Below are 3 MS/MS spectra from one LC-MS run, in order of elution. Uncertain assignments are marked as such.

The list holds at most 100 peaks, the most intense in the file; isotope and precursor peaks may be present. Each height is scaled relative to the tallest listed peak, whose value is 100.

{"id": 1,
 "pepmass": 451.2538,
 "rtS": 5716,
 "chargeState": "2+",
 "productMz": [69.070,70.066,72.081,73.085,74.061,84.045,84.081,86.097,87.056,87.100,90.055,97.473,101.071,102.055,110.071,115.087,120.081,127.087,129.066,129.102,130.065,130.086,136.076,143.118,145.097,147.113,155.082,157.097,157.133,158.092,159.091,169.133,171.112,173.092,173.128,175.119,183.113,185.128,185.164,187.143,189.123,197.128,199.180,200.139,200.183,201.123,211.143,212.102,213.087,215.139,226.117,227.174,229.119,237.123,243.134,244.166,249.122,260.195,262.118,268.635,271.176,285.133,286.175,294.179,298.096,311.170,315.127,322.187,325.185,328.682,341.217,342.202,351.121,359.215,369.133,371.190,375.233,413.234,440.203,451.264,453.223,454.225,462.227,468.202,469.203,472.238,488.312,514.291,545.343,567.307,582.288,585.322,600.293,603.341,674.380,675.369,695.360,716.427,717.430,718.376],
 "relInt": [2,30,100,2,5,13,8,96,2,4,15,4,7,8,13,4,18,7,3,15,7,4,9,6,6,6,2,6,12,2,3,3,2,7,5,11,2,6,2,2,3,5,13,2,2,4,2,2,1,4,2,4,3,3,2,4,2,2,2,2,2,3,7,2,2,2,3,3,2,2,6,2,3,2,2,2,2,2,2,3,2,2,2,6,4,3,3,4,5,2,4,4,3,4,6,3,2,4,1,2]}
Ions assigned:
y1 +A 90.06
y2 +V 189.12
b2 +TA 173.09
b3 +L 286.18
b5 +LD 514.29
b6 +A 585.32
y2-H2O 171.11
b2-H2O 155.08
b6-H2O 567.31
a1 74.06
a2 145.10
int. AG-CO 101.07
int. AG 129.07
int. GV-CO 129.10
int. GV 157.10
int. AL-CO 157.13
int. AL 185.13
int. LL-CO 199.18
int. LD-CO 201.12
int. LL 227.17
int. LD 229.12
int. DAAG 315.13
int. LLD 342.20
int. LDAA 371.19
V immonium 72.08
L/I immonium 86.10
V immonium isotope 73.09
L/I immonium isotope 87.10
int. LL-CO isotope 200.18
Best hit: TALLDAAGVA [medium, 80%]

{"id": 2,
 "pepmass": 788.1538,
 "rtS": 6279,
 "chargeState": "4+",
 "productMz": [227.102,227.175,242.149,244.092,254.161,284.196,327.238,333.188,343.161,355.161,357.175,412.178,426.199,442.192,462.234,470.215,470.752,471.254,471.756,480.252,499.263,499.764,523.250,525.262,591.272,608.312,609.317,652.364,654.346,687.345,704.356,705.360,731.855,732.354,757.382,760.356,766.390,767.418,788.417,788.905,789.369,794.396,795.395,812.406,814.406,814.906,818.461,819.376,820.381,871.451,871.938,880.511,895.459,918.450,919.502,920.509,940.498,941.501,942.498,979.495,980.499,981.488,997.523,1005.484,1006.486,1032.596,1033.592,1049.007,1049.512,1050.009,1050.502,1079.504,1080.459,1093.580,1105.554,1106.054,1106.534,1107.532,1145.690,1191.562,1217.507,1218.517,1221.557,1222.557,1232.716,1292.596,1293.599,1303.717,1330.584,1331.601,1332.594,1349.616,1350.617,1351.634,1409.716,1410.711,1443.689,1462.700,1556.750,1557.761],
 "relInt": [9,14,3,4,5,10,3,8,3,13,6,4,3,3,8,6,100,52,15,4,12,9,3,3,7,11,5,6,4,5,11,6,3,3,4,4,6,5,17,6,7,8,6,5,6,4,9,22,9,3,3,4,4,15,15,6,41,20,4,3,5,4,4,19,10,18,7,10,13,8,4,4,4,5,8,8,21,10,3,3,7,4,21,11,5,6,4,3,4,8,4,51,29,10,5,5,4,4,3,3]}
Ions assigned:
y2 +WK 333.19
y5 +PEQ 687.35
y7 +PR 940.50
y7^2+ 470.75
y12 1409.72
y25^3+ 980.50
b6 654.35
b8 +LL 880.51
b20^2+ 1105.55
y7-NH3^2+ 462.23
int. PEQ 355.16
int. PEQS 442.19
int. PRPE 480.25
int. PRPEQ 608.31
int. PRPEQW 794.40
y7^2+ isotope 471.25
y7^2+ 2nd isotope 471.76
int. PRPEQ isotope 609.32
int. PRPEQW isotope 795.40
y7 isotope 941.50
y7 2nd isotope 942.50
b20^2+ isotope 1106.05
y12 isotope 1410.71
Best hit: IPEQSVLLLHAC(cam)AH(cam)NPTGVDPRPEQWK [very low, 20%]; or IPEQSVLLLH(cam)AC(cam)AHNPTGVDPRPEQWK [very low, 15%]
These differ only in where the modification sits.

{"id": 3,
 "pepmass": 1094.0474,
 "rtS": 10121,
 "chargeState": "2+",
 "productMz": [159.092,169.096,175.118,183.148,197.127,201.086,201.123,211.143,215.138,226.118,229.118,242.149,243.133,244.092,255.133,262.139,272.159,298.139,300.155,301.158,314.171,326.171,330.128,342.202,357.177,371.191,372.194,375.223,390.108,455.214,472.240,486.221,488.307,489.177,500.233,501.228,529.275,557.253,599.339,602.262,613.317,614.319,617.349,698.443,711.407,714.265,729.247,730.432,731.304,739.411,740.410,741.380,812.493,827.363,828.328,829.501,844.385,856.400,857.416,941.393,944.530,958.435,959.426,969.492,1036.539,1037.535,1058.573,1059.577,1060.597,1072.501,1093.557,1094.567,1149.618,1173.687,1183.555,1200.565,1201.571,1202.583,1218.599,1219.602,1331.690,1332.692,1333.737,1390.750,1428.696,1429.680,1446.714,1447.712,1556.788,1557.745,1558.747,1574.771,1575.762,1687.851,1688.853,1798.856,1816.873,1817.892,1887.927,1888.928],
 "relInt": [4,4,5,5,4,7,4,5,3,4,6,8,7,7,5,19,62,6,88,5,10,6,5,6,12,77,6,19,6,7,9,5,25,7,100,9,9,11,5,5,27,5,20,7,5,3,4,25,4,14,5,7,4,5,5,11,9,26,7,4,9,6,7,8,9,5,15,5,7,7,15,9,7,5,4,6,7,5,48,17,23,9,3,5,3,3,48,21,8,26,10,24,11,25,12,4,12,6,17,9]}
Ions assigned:
y2 +DK 262.14
y3 +L 375.22
y4 +L 488.31
y5 +E 617.35
y6 +L 730.43
y7 +V 829.50
y8 +D 944.53
y9 +N 1058.57
y10 +C(cam) 1218.60
y11 +I 1331.69
y12 +D 1446.71
y13 +Q 1574.77
y14 +L 1687.85
y16 +AE 1887.93
b2 +(cam)-IE 300.16
b3 +A 371.19
b4 +E 500.23
b5 +L 613.32
b6 +Q 741.38
b7 +D 856.40
b8 +I 969.49
y5-H2O 599.34
y10-NH3 1201.57
y12-H2O 1428.70
y12-NH3 1429.68
y13-NH3 1557.75
a2 272.16
a4 472.24
int. EA 201.09
int. DI-CO 201.12
int. EL-CO 215.14
int. DI 229.12
int. LQ 242.15
int. EL 243.13
int. QD 244.09
int. AEL 314.17
int. EAE 330.13
int. VLE 342.20
int. LQD 357.18
int. C(cam)ND 390.11
int. ELQD 486.22
int. C(cam)NDV 489.18
b2 isotope 301.16
b3 isotope 372.19
b5 isotope 614.32
y9 isotope 1059.58
y10-NH3 isotope 1202.58
y10 isotope 1219.60
y11 isotope 1332.69
y12 isotope 1447.71
y13-NH3 isotope 1558.75
y13 isotope 1575.76
y14 isotope 1688.85
y16 isotope 1888.93
Best hit: (cam)-IEAELQDIC(cam)NDVLELLDK [medium, 70%]

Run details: Sample: Mus musculus. Experimental condition: genotype: wild type. Cleaved with trypsin. Spectra from Q Exactive Plus, fragmentation method HCD.